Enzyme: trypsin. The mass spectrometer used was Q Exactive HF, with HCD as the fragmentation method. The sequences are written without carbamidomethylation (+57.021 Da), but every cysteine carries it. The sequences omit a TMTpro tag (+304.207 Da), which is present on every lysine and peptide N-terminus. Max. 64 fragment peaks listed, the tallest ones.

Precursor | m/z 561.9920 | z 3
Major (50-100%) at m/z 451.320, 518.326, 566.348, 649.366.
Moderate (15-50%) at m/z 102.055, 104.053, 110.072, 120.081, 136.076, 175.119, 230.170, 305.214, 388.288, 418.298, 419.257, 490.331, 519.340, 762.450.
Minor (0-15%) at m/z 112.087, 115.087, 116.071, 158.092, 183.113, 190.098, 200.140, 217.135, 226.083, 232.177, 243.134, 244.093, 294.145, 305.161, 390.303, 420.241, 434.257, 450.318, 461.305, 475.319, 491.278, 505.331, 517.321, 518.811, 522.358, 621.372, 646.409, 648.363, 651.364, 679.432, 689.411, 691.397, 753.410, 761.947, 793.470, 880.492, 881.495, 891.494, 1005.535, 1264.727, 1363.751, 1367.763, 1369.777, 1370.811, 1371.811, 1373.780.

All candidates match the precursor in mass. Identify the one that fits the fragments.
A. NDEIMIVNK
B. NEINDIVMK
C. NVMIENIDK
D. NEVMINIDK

C; NVMIENIDK. How many b and y ions match? 2 for A, 2 for B, 10 for C and 7 for D.

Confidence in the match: firm
Peaks accounted for:
y1	451.320
y2	566.348
y3	679.432
y4	793.470
b1	419.257
b2	518.326
b3	649.366
b4	762.450
b5	891.494
b6	1005.535
a2	490.331
a3	621.372
int. EN-H2O	226.083
int. IE	243.134
int. EN	244.093
immonium E	102.055
immonium M	104.053
whole tag	305.214